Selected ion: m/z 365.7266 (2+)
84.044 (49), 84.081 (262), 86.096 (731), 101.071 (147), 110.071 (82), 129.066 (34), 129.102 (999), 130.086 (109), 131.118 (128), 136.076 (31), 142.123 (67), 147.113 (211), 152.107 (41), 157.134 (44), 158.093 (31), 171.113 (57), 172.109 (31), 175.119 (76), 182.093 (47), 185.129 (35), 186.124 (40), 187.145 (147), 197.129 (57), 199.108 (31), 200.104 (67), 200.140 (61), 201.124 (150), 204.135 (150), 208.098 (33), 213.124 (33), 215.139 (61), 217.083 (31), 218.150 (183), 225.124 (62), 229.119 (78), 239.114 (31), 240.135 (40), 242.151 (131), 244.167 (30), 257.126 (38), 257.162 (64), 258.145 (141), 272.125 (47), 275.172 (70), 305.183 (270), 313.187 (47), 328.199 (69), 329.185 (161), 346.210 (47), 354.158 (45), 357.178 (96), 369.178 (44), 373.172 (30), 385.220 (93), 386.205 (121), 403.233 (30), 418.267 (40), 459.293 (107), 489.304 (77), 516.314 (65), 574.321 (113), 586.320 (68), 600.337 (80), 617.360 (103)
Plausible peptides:
1) IQAITGK: very strong
Calculated monoisotopic mass: 729.4385 Da; Intensity explained: 55%; Bonds covered: 6 of 6; From protein: Bromodomain adjacent to zinc finger domain protein 2A (Baz2a, Q91YE5); Protein positions: 637-643; Protein's organism: Mus musculus
Labelled peaks:
84.044 49 imm(Q-NH3)
84.081 262 imm(K-NH3)
86.096 731 imm(L/I)
101.071 147 imm(Q)
110.071 82 none
129.066 34 none
129.102 999 y(1)-H2O
130.086 109 y(1)-NH3
131.118 128 none
136.076 31 none
142.123 67 none
147.113 211 y(1)
152.107 41 none
157.134 44 none
158.093 31 none
171.113 57 none
172.109 31 none
175.119 76 none
182.093 47 none
185.129 35 none
186.124 40 y(2)-H2O
187.145 147 none
197.129 57 none
199.108 31 none
200.104 67 none
200.140 61 none
201.124 150 y(4)-NH3^2
204.135 150 y(2)
208.098 33 none
213.124 33 none
215.139 61 none
217.083 31 none
218.150 183 none
225.124 62 b(2)-NH3
229.119 78 none
239.114 31 none
240.135 40 none
242.151 131 b(2)
244.167 30 none
257.126 38 none
257.162 64 none
258.145 141 none
272.125 47 none
275.172 70 none
305.183 270 y(3)
313.187 47 b(3)
328.199 69 none
329.185 161 none
346.210 47 none
354.158 45 none
357.178 96 none
369.178 44 none
373.172 30 none
385.220 93 none
386.205 121 none
403.233 30 none
418.267 40 y(4)
459.293 107 none
489.304 77 y(5)
516.314 65 none
574.321 113 none
586.320 68 none
600.337 80 y(6)-NH3
617.360 103 y(6)

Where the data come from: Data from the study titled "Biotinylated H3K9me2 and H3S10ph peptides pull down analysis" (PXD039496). The sample comes from Mus musculus. The proteins were cleaved with trypsin. The spectra were recorded on Orbitrap Fusion Lumos. Multiply charged fragments may be listed at their singly charged m/z, since the data were charge-deconvoluted.